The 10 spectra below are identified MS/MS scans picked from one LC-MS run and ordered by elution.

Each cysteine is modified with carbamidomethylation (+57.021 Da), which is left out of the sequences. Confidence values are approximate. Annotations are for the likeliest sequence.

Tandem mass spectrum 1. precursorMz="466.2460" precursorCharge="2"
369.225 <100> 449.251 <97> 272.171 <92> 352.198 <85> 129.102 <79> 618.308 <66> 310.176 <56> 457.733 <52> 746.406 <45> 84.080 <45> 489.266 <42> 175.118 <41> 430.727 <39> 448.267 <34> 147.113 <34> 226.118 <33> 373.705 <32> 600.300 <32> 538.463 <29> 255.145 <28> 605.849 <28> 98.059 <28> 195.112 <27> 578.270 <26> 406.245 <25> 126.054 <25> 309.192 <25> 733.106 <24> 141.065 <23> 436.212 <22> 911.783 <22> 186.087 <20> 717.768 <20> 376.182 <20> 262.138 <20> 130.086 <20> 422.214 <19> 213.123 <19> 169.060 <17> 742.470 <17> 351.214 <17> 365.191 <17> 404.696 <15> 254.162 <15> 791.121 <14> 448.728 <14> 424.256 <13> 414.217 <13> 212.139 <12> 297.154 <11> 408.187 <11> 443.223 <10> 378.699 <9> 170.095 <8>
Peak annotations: 147.11 -> y1; 262.14 -> y2; 376.18 -> y3; 489.27 -> y4; 618.31 -> y5; 746.41 -> y6; 373.71 -> y6^2; 430.73 -> y7^2; 186.09 -> b2; 443.22 -> b4; 129.10 -> y1-18; 130.09 -> y1-17; 600.30 -> y5-18; 365.19 -> y6-17^2; 422.21 -> y7-17^2; 169.06 -> b2-17; 297.15 -> b3-17; 457.73 -> p-17^2; 84.08 -> immonium K-17
Proposed peptides: {"ANKELNDK": "99%"}
Modified residues: none | Observed mass: 930.477 Da

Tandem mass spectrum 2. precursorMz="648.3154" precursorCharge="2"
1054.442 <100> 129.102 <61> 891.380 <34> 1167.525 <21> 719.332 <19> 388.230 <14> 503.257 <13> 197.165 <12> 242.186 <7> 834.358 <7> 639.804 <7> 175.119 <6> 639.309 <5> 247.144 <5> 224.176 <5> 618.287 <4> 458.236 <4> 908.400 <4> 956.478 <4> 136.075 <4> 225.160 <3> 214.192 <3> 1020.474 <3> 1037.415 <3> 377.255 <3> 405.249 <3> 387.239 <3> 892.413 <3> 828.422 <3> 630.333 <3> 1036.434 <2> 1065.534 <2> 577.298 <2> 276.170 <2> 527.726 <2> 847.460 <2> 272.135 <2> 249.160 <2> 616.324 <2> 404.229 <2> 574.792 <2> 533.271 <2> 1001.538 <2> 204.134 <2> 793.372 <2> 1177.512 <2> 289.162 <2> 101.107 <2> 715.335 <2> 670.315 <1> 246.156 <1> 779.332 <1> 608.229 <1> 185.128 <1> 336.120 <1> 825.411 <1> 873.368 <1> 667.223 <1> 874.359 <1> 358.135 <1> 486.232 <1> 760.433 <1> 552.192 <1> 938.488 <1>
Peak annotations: 175.12 -> y1; 289.16 -> y2; 388.23 -> y3; 503.26 -> y4; 618.29 -> y5; 719.33 -> y6; 834.36 -> y7; 891.38 -> y8; 1054.44 -> y9; 527.73 -> y9^2; 1167.53 -> y10; 242.19 -> b2; 405.25 -> b3; 577.30 -> b5; 793.37 -> b7; 908.40 -> b8; 272.14 -> y2-17; 486.23 -> y4-17; 873.37 -> y8-18; 874.36 -> y8-17; 1036.43 -> y9-18; 1037.42 -> y9-17; 224.18 -> b2-18; 225.16 -> b2-17; 387.24 -> b3-18; 101.11 -> a1; 214.19 -> a2; 377.26 -> a3; 639.31 -> p-18^2; 639.80 -> p-17^2; 336.12 -> internal YGD; 136.08 -> immonium Y
Proposed peptides: {"KIYGDTDDVNR": "99%"}
Modified residues: none | Observed mass: 1294.616 Da

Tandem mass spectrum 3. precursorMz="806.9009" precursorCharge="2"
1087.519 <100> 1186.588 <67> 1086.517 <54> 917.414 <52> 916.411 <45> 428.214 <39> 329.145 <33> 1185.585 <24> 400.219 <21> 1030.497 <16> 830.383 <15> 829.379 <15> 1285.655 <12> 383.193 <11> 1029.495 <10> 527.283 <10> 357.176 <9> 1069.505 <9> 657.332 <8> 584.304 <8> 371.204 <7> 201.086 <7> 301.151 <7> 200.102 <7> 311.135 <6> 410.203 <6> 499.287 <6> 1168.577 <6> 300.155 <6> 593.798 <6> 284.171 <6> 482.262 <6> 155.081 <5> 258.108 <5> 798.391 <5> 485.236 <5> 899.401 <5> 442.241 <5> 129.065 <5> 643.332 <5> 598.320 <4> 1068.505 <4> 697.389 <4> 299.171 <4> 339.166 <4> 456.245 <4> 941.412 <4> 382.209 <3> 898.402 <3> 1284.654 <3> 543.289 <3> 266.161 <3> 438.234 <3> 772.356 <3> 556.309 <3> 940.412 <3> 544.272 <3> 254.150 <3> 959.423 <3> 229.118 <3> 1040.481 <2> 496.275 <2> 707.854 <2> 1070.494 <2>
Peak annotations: 284.17 -> y2; 371.20 -> y3; 442.24 -> y4; 543.29 -> y5; 657.33 -> y6; 772.36 -> y7; 829.38 -> y8; 916.41 -> y9; 1029.50 -> y10; 1086.52 -> y11; 1185.59 -> y12; 1284.65 -> y13; 129.07 -> b2; 200.10 -> b3; 329.15 -> b4; 428.21 -> b5; 527.28 -> b6; 584.30 -> b7; 697.39 -> b8; 266.16 -> y2-18; 898.40 -> y9-18; 1068.51 -> y11-18; 311.14 -> b4-18; 410.20 -> b5-18; 301.15 -> a4; 400.22 -> a5; 499.29 -> a6; 556.31 -> a7; 798.39 -> p-17^2; 201.09 -> internal AE; 229.12 -> internal EV; 258.11 -> internal GAE; 300.16 -> internal AEV; 357.18 -> internal GAEV; 830.38 -> y8 M+1; 917.41 -> y9 M+1
Proposed peptides: {"AGAEVVGISGDNTASHK": "99%"}
Modified residues: none | Observed mass: 1611.787 Da

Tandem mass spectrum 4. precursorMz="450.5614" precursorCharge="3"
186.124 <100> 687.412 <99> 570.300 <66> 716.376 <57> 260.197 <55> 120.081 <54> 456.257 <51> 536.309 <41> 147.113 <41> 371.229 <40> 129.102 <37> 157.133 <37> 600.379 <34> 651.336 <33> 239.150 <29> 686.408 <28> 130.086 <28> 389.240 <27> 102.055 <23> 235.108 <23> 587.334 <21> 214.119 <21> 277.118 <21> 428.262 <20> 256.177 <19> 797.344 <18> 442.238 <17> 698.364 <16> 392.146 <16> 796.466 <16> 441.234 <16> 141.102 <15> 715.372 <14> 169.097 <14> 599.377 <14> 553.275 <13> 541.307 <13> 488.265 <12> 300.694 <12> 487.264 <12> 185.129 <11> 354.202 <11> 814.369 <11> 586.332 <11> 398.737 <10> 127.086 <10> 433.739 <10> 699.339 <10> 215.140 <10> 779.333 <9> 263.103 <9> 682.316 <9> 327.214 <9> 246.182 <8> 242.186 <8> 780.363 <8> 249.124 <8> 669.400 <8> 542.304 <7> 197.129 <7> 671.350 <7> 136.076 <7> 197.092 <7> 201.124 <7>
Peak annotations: 147.11 -> y1; 260.20 -> y2; 389.24 -> y3; 536.31 -> y4; 651.34 -> y5; 256.18 -> b2; 327.21 -> b3; 456.26 -> b4; 570.30 -> b5; 699.34 -> b6; 814.37 -> b7; 129.10 -> y1-18; 130.09 -> y1-17; 242.19 -> y2-18; 371.23 -> y3-18; 239.15 -> b2-17; 120.08 -> b2-17^2; 553.28 -> b5-17; 682.32 -> b6-17; 797.34 -> b7-17; 428.26 -> a4; 542.30 -> a5; 671.35 -> a6; 392.15 -> internal EDF; 102.06 -> immonium E
Proposed peptides: {"VRAENEDFELK": "99%"}
Modified residues: none | Observed mass: 1348.662 Da

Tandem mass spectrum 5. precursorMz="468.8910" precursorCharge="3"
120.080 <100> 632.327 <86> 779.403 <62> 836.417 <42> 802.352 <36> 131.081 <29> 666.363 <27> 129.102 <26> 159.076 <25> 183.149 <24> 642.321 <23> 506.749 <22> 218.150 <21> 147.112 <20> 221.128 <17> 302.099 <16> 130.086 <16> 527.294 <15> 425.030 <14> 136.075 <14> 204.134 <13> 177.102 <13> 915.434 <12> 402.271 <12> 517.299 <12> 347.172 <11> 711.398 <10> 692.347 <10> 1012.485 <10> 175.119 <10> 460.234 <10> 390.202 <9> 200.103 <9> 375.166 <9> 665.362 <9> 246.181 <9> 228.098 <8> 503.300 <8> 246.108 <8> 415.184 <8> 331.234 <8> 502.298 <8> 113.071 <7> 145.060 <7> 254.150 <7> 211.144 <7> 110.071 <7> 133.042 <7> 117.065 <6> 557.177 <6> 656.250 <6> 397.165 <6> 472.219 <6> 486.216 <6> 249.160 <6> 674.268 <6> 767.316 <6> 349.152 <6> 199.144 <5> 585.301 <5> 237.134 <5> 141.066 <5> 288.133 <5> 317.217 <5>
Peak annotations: 147.11 -> y1; 246.18 -> y2; 527.29 -> y5; 642.32 -> y6; 802.35 -> y7; 915.43 -> y8; 1012.49 -> y9; 506.75 -> y9^2; 145.06 -> b2; 246.11 -> b3; 129.10 -> y1-18; 130.09 -> y1-17; 228.10 -> b3-18; 375.17 -> b4-18; 472.22 -> b5-18; 585.30 -> b6-18; 117.07 -> a2; 110.07 -> immonium H; 120.08 -> immonium F; 133.04 -> immonium C(cam)
Proposed peptides: {"SGTFPLCDGSHVK": "99%"}
Modified residues: only the fixed ones | Observed mass: 1403.651 Da

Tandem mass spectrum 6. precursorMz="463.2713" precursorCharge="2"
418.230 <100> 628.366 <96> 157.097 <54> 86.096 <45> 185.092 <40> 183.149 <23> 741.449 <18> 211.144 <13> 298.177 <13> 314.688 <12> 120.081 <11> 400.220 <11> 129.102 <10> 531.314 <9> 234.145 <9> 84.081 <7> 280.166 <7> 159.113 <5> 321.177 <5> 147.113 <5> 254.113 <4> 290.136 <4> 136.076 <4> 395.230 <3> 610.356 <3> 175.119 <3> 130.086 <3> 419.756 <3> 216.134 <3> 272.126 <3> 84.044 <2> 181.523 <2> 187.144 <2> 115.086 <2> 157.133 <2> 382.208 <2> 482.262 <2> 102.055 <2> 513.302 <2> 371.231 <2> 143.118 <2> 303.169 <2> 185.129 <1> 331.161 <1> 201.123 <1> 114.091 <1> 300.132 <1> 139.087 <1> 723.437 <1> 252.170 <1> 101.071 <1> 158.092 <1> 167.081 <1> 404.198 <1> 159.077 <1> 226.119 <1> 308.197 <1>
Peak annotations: 147.11 -> y1; 418.23 -> y4; 531.31 -> y5; 628.37 -> y6; 314.69 -> y6^2; 201.12 -> b2; 298.18 -> b3; 395.23 -> b4; 129.10 -> y1-18; 130.09 -> y1-17; 400.22 -> y4-18; 513.30 -> y5-18; 610.36 -> y6-18; 280.17 -> b3-18; 157.10 -> internal VG; 183.15 -> internal PI-28; 211.14 -> internal PI; 272.13 -> internal VGD; 308.20 -> internal PPI; 482.26 -> internal PIVGD; 84.08 -> immonium K-17; 86.10 -> immonium L/I
Proposed peptides: {"VTPPIVGDK": "99%"}
Modified residues: none | Observed mass: 924.528 Da

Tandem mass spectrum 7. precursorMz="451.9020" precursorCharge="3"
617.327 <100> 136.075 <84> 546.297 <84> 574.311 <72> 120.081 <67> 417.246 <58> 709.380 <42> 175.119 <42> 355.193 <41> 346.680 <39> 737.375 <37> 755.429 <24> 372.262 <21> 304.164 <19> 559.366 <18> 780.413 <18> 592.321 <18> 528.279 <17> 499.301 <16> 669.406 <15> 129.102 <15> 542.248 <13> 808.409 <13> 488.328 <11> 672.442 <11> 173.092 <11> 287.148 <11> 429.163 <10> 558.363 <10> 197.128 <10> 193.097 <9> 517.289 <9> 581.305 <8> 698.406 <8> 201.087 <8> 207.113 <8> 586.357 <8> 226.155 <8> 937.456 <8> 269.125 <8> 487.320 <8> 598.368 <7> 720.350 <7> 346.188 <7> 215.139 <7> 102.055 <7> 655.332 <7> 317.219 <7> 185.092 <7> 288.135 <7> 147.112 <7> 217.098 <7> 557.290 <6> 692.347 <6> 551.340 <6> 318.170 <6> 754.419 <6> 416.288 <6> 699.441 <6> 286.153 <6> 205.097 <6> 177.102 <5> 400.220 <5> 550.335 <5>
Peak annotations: 175.12 -> y1; 304.16 -> y2; 417.25 -> y3; 617.33 -> y5; 517.29 -> b4; 574.31 -> b5; 737.38 -> b6; 808.41 -> b7; 937.46 -> b8; 286.15 -> y2-18; 400.22 -> y3-17; 528.28 -> y4-18; 287.15 -> b2-17; 557.29 -> b5-17; 720.35 -> b6-17; 709.38 -> a6; 780.41 -> a7; 173.09 -> internal AE-28; 201.09 -> internal AE; 102.06 -> immonium E; 120.08 -> immonium F; 136.08 -> immonium Y
Proposed peptides: {"FRVNGYAEIER": "99%"}
Modified residues: none | Observed mass: 1352.684 Da
Looks chimeric with: IPDSEIIVDPKK (3+), giving 147.11 -> y1; 372.26 -> y3; 542.25 -> b5; 586.36 -> y5; 655.33 -> b6; 699.44 -> y6

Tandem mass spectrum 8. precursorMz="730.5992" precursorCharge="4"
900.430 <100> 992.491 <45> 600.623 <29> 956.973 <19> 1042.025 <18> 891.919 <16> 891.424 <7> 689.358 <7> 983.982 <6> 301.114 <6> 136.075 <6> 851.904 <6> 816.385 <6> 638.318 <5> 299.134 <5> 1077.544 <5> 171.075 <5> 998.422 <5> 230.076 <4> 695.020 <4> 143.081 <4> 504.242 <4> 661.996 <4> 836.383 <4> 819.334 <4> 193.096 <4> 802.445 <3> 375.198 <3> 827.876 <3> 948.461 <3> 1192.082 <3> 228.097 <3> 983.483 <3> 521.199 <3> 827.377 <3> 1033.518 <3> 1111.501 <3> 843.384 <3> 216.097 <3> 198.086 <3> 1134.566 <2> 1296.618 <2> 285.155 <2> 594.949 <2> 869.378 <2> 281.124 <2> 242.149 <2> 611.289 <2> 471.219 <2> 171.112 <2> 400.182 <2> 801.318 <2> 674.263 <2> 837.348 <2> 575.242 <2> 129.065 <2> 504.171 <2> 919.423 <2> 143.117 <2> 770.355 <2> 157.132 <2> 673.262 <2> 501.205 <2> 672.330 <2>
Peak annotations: 375.20 -> y3; 504.24 -> y4; 689.36 -> y6; 802.45 -> y7; 816.39 -> y15^2; 851.90 -> y16^2; 900.43 -> y17^2; 600.62 -> y17^3; 956.97 -> y18^2; 638.32 -> y18^3; 992.49 -> y19^2; 662.00 -> y19^3; 1042.03 -> y20^2; 695.02 -> y20^3; 1077.54 -> y21^2; 1134.57 -> y22^2; 1192.08 -> y23^2; 129.07 -> b2; 216.10 -> b3; 672.33 -> y6-17; 843.38 -> y16-17^2; 891.42 -> y17-18^2; 891.92 -> y17-17^2; 948.46 -> y18-17^2; 983.48 -> y19-18^2; 983.98 -> y19-17^2; 1033.52 -> y20-17^2; 198.09 -> b3-18; 299.13 -> b4-18; 819.33 -> b9-18; 143.12 -> internal AV-28; 171.11 -> internal AV; 230.08 -> internal DN; 242.15 -> internal AVA; 285.16 -> internal NAV; 301.11 -> internal DNA; 400.18 -> internal DNAV; 136.08 -> immonium Y
Proposed peptides: {"GASTGYDNAVALPAGGRGDEEELGKENNK": "99%"}
Modified residues: none | Observed mass: 2918.368 Da

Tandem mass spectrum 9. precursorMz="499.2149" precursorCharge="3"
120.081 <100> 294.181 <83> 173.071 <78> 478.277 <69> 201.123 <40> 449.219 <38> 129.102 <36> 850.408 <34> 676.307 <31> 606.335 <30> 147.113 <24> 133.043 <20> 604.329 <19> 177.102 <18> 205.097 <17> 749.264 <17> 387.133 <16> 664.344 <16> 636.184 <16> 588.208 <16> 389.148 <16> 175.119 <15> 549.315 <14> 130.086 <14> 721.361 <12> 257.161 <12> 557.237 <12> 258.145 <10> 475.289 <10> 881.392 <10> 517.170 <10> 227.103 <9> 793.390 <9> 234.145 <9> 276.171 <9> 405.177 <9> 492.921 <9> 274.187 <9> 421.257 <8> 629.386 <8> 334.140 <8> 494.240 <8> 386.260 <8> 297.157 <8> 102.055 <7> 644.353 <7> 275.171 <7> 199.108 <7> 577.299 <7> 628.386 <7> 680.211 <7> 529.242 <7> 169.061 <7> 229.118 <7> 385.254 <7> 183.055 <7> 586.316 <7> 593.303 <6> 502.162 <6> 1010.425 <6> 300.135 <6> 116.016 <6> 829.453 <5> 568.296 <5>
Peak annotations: 175.12 -> y1; 274.19 -> y2; 421.26 -> y3; 478.28 -> y4; 549.32 -> y5; 606.34 -> y6; 721.36 -> y7; 881.39 -> y8; 229.12 -> b2; 389.15 -> b3; 257.16 -> y2-17; 201.12 -> a2; 387.13 -> internal CPE; 502.16 -> internal PECD; 102.06 -> immonium E; 120.08 -> immonium F; 133.04 -> immonium C(cam)
Proposed peptides: {"DICPECDGAGFVR": "99%"}
Modified residues: only the fixed ones | Observed mass: 1494.623 Da

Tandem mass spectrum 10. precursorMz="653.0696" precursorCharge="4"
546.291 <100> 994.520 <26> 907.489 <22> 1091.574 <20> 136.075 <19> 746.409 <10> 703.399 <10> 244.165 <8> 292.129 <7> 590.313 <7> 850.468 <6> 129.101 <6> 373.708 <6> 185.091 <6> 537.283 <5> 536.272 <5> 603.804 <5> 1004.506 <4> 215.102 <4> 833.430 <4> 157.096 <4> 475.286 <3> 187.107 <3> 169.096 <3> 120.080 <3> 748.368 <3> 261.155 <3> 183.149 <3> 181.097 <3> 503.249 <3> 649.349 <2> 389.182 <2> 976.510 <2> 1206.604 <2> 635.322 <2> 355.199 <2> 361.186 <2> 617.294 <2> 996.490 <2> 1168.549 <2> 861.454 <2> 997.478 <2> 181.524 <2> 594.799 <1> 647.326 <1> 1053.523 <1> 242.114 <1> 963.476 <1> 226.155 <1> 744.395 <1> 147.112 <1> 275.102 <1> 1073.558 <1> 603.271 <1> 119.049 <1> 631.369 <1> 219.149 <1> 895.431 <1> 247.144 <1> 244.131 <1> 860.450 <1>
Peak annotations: 147.11 -> y1; 244.17 -> y2; 187.11 -> y3^2; 536.27 -> y4; 649.35 -> y5; 746.41 -> y6; 373.71 -> y6^2; 833.43 -> y7; 996.49 -> y8; 1053.52 -> y9; 1168.55 -> y10; 157.10 -> b2; 226.16 -> y2-18; 355.20 -> y3-18; 129.10 -> a2; 292.13 -> internal YGA; 503.25 -> internal PIYE; 120.08 -> immonium F; 136.08 -> immonium Y
Proposed peptides: {"GVYQFVDKYGANVDGYSPIYEPK": "99%"}
Modified residues: none | Observed mass: 2608.249 Da
Looks chimeric with: VDPSGFLDTLGGK (2+), giving 215.10 -> b2; 261.16 -> y3; 475.29 -> y5; 590.31 -> y6; 703.40 -> y7; 850.47 -> y8; 907.49 -> y9; 994.52 -> y10; 1091.57 -> y11; 1206.60 -> y12

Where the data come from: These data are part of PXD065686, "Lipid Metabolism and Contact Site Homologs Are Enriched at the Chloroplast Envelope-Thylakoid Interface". Species of origin: Lathyrus oleraceus. Experimental condition: material: chloroplast membrane fraction; extract: sucrose gradient membrane fraction, in-gel tryptic digest. The peptides result from digestion with trypsin. Instrument of acquisition: Orbitrap Eclipse.